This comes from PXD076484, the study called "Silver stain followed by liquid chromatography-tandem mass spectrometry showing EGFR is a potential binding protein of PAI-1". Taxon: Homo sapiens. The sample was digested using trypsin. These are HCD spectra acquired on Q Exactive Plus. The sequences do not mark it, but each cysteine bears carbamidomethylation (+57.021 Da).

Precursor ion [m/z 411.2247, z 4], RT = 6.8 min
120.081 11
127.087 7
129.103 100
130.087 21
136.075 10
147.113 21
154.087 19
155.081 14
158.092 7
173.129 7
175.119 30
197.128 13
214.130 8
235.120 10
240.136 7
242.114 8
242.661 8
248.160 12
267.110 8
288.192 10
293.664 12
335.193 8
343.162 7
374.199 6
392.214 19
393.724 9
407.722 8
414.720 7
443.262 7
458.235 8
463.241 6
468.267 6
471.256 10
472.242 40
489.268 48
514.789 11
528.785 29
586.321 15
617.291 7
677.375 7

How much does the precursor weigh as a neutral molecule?
Neutral mass = 4 × (m/z − 1.00728) = 1640.870 Da.

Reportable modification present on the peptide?
No, none to report.

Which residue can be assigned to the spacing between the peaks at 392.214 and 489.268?
The spacing of 97.054 matches proline (P), whose residue mass is 97.053.

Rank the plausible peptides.
KKGEPHHELPPGSTK
ID confidence: firm, 99%

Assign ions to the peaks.
- int. PG-CO, 127.087
- b2^2, 129.103
- y1-NH3, 130.087
- y1, 147.113
- int. PG, 155.081
- int. PH, 235.120
- int. PGS, 242.114
- y2, 248.160
- int. HE, 267.110
- y6^2, 293.664
- y3, 335.193
- int. PGST, 343.162
- y4-H2O, 374.199
- y4, 392.214
- b7^2, 407.722
- b4, 443.262
- b8-H2O^2, 463.241
- y5-H2O, 471.256
- b8^2, 472.242
- y5, 489.268
- b9^2, 528.785
- y6, 586.321
- b6, 677.375

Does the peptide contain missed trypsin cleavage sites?
Cleavage was missed after K1 and K2, for a total of 2.

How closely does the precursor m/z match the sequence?
The theoretical m/z is 411.2231, which gives an error of +3.8 ppm.